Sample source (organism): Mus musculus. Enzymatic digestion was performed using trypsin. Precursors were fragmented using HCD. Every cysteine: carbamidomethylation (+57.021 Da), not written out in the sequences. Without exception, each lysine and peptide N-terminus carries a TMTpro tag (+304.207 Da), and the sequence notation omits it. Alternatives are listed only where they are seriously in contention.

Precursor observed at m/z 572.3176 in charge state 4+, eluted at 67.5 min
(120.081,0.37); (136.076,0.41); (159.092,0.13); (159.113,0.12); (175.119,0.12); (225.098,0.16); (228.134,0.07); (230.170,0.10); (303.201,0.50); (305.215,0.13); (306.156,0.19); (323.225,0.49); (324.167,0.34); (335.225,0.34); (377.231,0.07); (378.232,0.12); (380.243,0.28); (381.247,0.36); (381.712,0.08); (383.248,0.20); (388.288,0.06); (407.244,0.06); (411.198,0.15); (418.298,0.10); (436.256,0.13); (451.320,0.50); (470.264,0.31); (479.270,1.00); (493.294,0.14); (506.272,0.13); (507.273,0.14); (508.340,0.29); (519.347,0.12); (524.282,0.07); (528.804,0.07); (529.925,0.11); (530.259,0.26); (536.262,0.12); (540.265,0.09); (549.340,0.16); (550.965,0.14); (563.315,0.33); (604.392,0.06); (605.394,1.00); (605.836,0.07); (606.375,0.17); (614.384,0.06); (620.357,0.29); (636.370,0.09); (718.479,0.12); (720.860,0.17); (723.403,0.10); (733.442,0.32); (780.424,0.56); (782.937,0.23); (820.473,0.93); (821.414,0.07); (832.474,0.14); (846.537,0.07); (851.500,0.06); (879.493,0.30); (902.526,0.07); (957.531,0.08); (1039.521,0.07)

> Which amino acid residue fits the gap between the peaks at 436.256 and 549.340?
The residue matching the gap of 113.084 is leucine or isoleucine (L/I), residue mass 113.084.

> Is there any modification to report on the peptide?
No modifications to list.

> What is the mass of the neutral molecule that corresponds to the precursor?
That works out to 2285.241 Da: (m/z − 1.00728) × 4.

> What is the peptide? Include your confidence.
MLSSGVCTSNVQLPGK, probability 0.99

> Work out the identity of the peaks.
{"y3": 605.394, "b5": 780.424, "y3^2+": 303.201, "y1": 451.320, "b6": 879.493, "y2": 508.340, "b2": 549.340, "b1": 436.256, "whole tag": 305.215, "y4": 718.479, "b4": 723.403, "b3": 636.370, "y5": 846.537, "b7": 1039.521, "a6": 851.500}

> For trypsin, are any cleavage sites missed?
None were missed.

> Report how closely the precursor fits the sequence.
The theoretical value, m/z 572.3165, yields a relative error of +1.9 ppm.

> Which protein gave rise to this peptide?
Retinol dehydrogenase 11 (Rdh11, Q9QYF1), residues 24 to 39.

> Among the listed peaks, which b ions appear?
b1, b2, b3, b4, b5, b6 and b7.